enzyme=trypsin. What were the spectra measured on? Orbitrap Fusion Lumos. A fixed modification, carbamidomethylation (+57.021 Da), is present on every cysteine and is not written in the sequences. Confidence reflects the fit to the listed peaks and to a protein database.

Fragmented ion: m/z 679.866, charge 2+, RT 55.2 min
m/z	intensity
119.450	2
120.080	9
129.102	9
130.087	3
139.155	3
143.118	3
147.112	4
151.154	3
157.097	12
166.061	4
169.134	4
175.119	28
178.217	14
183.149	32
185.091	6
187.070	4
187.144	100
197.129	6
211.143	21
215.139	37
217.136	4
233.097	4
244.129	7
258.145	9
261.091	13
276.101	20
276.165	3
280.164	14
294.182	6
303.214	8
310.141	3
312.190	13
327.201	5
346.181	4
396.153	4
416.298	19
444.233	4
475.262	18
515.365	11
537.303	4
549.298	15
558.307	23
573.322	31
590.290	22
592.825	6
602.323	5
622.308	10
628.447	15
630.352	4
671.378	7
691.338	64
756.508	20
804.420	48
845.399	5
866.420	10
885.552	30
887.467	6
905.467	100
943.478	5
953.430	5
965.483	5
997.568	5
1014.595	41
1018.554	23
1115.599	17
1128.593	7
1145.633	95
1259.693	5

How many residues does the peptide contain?
Residue count: 13.

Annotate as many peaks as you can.
a2 129.102 | b2 157.097 | y1 175.119 | b3 244.129 | y2 276.165 | int(PLT-H2O) 294.182 | int(PLT) 312.190 | y8-H2O++ 444.233 | y4 475.262 | b6-H2O 537.303 | y10-H2O++ 549.298 | y10++ 558.307 | y5 590.290 | y6 691.338 | y7 804.420 | y8-H2O 887.467 | y8 905.467 | y9 1018.554 | y10 1115.599

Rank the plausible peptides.
VGSPLTLTDAQTR [0.99]
Likely also present: TIMEEQLVLKR/2 at m/z 680.39, with b2 215.139 | y2 303.214 | b3 346.181 | y3 416.298 | y4 515.365 | y5 628.447 | y6 756.508 | y7 885.552 | y8 1014.595 | y9 1145.633